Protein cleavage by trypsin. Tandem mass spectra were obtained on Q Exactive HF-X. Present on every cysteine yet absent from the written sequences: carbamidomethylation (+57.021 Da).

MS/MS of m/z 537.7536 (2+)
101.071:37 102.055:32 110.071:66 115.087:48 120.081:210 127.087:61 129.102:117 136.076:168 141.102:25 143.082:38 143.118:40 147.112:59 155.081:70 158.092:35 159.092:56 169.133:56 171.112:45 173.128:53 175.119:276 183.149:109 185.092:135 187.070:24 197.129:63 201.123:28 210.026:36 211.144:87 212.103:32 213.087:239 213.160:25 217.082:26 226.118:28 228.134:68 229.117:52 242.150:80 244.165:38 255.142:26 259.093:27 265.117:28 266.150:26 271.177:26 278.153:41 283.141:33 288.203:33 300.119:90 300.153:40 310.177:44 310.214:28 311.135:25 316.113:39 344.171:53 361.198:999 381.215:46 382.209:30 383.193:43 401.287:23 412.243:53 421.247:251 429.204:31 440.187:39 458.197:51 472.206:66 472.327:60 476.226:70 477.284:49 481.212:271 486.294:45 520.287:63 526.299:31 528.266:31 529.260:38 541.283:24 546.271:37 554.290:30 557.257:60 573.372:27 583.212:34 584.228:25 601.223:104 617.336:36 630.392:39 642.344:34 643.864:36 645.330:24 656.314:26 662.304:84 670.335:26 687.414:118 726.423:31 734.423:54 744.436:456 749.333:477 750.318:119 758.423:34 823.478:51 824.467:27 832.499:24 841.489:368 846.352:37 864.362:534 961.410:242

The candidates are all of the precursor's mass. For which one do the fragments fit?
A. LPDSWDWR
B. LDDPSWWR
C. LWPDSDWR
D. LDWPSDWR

(A)
Matched b and y ion counts: 9 for A, 5 for B, 5 for C and 6 for D.

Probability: 99%
Identified fragments:
175.119	y1
361.198	y2
476.226	y3
662.304	y4
749.333	y5
864.362	y6
961.410	y7
481.212	y7(2+)
211.144	b2
158.092	y1-NH3
344.171	y2-NH3
846.352	y6-H2O
472.206	y7-H2O(2+)
183.149	a2
300.119	PDS internal
601.223	PDSWD internal
159.092	imm(W)